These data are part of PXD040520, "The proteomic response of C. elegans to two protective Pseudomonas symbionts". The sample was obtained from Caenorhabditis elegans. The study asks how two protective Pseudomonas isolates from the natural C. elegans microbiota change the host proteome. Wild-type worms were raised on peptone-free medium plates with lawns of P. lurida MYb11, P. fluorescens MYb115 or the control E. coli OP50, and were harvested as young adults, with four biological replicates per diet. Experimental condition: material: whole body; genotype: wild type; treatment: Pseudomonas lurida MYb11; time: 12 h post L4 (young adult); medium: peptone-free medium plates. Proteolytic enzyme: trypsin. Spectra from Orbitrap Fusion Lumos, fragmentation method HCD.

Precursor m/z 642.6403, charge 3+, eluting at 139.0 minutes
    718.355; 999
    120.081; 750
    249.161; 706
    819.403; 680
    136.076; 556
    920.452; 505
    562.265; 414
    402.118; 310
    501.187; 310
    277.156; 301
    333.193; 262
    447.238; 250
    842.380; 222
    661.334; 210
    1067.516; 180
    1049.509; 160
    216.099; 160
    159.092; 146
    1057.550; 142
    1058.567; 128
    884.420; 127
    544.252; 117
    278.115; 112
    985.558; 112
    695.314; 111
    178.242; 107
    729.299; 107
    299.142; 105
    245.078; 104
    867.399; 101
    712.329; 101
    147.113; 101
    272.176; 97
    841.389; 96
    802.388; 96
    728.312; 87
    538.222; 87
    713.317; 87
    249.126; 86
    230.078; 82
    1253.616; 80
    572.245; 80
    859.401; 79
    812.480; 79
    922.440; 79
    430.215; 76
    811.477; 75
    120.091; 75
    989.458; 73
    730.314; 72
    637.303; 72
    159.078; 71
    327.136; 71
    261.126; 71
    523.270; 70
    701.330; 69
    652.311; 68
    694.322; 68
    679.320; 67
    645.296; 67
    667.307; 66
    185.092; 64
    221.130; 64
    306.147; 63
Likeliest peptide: IYYNTGFFTTGVDNWK 99%
Modified residues: none
Chemical formula: C92H124N20O26
Theoretical neutral mass: 1924.8996 Da
Precursor error: -0.3 ppm
Explained intensity: 71%
Cleavages seen: 11 of 15
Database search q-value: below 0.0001
Fragment ions:
147.11 → y1
333.19 → y2
447.24 → y3
562.27 → y4
661.33 → y5
718.36 → y6
819.40 → y7
920.45 → y8
1067.52 → y9
277.16 → b2
712.33 → b6
859.40 → b7
430.22 → y3-NH3
544.25 → y4-H2O
701.33 → y6-NH3
1049.51 → y9-H2O
637.30 → b5-H2O
694.32 → b6-H2O
841.39 → b7-H2O
842.38 → b7-NH3
249.16 → a2
159.08 → int. TG
216.10 → int. NT
221.13 → int. FT-CO
230.08 → int. DN
249.13 → int. FT
278.12 → int. YN
299.14 → int. YY-CO
306.15 → int. TGF
327.14 → int. YY
120.08 → Imm-F
136.08 → Imm-Y
159.09 → Imm-W